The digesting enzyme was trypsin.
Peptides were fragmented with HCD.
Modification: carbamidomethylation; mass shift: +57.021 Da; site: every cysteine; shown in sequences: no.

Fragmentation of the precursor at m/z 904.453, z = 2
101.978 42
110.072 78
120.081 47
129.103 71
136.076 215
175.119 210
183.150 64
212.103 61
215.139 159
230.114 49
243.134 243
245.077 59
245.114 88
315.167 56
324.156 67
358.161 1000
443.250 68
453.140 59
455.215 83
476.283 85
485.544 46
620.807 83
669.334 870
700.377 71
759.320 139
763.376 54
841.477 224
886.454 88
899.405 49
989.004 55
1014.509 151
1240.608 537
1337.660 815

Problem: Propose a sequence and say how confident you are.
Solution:
1) LEDLPPEQWSHTTVR: 95%
2) LEDLPPEQWTHSTVR: 5%

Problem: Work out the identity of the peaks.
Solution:
* 358.16 = b(3)
* 669.33 = y(11)^2
* 1337.66 = y(11)
* 1240.61 = y(10)
* 243.13 = b(2)
* 175.12 = y(1)
* 215.14 = a(2)
* 1014.51 = y(8)
* 886.45 = y(7)
* 476.28 = y(4)
* 620.81 = y(10)^2
* 455.22 = internal EDLP
* 110.07 = imm(H)
* 700.38 = y(6)
* 324.16 = internal PPE
* 245.08 = internal ED